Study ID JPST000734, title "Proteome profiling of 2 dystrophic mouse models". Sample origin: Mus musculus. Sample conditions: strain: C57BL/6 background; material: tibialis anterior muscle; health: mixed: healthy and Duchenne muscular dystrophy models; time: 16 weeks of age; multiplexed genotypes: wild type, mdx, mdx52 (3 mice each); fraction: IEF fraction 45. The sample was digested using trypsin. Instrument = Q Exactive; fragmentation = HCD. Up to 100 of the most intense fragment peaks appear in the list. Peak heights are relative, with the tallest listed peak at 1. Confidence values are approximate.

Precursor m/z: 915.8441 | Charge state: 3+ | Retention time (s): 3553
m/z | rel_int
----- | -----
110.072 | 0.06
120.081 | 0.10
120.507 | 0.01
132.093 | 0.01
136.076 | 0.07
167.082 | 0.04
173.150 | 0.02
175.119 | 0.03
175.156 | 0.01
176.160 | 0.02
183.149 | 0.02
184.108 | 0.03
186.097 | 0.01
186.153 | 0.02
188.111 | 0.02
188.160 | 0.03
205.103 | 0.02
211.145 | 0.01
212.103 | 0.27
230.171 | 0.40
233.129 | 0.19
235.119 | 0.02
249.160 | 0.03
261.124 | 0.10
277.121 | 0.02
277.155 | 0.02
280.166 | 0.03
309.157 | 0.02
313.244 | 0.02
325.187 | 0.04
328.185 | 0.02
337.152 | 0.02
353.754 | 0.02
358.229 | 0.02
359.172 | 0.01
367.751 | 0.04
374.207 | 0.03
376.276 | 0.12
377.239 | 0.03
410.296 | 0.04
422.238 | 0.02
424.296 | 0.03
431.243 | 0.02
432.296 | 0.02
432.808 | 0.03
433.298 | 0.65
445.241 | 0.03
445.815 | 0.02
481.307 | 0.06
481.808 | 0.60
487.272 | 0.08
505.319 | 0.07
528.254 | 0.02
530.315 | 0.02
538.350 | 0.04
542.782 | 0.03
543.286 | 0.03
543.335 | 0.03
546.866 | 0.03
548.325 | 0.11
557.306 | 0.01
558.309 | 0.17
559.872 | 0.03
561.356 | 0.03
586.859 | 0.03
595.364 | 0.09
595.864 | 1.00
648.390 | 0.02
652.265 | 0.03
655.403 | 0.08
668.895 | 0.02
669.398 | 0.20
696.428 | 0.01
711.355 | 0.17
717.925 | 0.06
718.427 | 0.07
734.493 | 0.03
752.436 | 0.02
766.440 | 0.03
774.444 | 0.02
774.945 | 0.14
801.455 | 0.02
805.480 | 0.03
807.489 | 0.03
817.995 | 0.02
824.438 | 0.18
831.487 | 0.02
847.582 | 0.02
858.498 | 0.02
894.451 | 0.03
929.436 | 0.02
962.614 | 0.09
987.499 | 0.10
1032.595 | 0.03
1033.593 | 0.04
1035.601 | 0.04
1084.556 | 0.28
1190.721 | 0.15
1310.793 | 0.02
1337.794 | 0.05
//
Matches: {"[+229.1629]-FK[+229.1629]LDLDFPNLPYLM[+31.9898]DGK[+229.1629]": "90%"}
Mods: a TMT 6/10/11-plex tag on the N-terminus, a TMT 6/10/11-plex tag on K2, dioxidation on M14 and a TMT 6/10/11-plex tag on K17
Chemical formula: C120[13C]12H204N23[15N]3O34S
Calculated monoisotopic mass: 2744.5068 Da
Matched intensity: 77%
Backbone bonds with an ion: 16 of 16
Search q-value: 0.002
From protein: Glutathione S-transferase Mu 5 (Gstm5, P48774)
Location: 54-70
Species: Mus musculus
Observed mass: 2744.510 Da
Order not fixed by the main ion series: none
Ions assigned: 120.08 -> imm(F) | 136.08 -> imm(Y) | 183.15 -> int. LP-CO | 184.11 -> int. PN-CO | 211.15 -> int. LP | 212.10 -> int. PN | 230.17 -> whole tag | 233.13 -> int. PY-CO | 249.16 -> int. YL-CO | 261.12 -> int. PY | 277.12 -> int. LM[+31.9898] | 277.16 -> int. YL | 325.19 -> int. PNL | 359.17 -> int. FPN | 367.75 -> b2++ | 374.21 -> int. LPY | 376.28 -> y1 | 377.24 -> b1 | 422.24 -> int. PNLP | 424.30 -> b3++ | 433.30 -> y2 | 481.81 -> b4++ | 530.32 -> y3-H2O | 538.35 -> b5++ | 542.78 -> y7++ | 543.29 -> y7++ 13C | 548.33 -> y3 | 586.86 -> b6-H2O++ | 595.86 -> b6++ | 652.27 -> int. PYLM[+31.9898]D | 669.40 -> b7++ | 711.36 -> y4 | 717.93 -> b8++ | 718.43 -> b8++ 13C | 734.49 -> b2 | 766.44 -> b9-NH3++ | 774.95 -> b9++ | 824.44 -> y5 | 831.49 -> b10++ | 847.58 -> b3 | 962.61 -> b4 | 987.50 -> y6 | 1084.56 -> y7 | 1190.72 -> b6 | 1337.79 -> b7